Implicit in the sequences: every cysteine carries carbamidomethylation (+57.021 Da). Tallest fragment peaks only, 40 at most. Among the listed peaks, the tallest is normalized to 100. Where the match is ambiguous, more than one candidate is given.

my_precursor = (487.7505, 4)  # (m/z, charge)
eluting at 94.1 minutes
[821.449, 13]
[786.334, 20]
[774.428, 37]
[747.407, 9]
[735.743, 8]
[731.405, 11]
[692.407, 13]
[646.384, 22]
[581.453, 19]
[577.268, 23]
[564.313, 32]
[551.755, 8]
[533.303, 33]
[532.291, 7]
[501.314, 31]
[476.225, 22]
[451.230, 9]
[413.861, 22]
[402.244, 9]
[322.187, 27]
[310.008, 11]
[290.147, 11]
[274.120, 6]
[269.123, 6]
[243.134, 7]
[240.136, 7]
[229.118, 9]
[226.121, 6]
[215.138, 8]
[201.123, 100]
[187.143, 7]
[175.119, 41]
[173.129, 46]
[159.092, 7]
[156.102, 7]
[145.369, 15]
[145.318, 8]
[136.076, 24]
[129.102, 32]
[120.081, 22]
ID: DIQERNEEIEKLEFR [high]
Modifications: none
Theoretical neutral mass: 1946.9698 Da
Precursor error: +1.6 ppm
Bond coverage: 8 of 14
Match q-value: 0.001
Protein match: A-kinase anchor protein 9 (AKAP9, Q99996)
Position in protein: 2138-2152
Species: Homo sapiens
Stretches of unproven order: D1-I2, Q3-E7, E8-I9
Ion assignments:
[821.449, 13] y6
[786.334, 20] n/a
[774.428, 37] n/a
[747.407, 9] n/a
[735.743, 8] n/a
[731.405, 11] n/a
[692.407, 13] y5
[646.384, 22] n/a
[581.453, 19] n/a
[577.268, 23] n/a
[564.313, 32] y4
[551.755, 8] n/a
[533.303, 33] n/a
[532.291, 7] y8++
[501.314, 31] n/a
[476.225, 22] n/a
[451.230, 9] y3
[413.861, 22] n/a
[402.244, 9] n/a
[322.187, 27] y2
[310.008, 11] n/a
[290.147, 11] n/a
[274.120, 6] n/a
[269.123, 6] n/a
[243.134, 7] n/a
[240.136, 7] n/a
[229.118, 9] b2
[226.121, 6] y3++
[215.138, 8] n/a
[201.123, 100] a2
[187.143, 7] n/a
[175.119, 41] y1
[173.129, 46] n/a
[159.092, 7] n/a
[156.102, 7] n/a
[145.369, 15] n/a
[145.318, 8] n/a
[136.076, 24] n/a
[129.102, 32] n/a
[120.081, 22] imm(F)

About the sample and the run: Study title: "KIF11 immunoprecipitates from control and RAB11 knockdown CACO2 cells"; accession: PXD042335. The sample originates from Homo sapiens. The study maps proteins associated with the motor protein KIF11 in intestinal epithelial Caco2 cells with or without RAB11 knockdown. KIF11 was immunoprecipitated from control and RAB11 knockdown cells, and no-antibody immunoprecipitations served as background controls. Conditions of this sample: strain: Caco2; material: cell lysate immunoprecipitate; genotype: RAB11 knockdown; treatment: anti-KIF11 immunoprecipitation. The peptides come from proteins digested with trypsin. How were the spectra acquired? On Q Exactive HF, using HCD.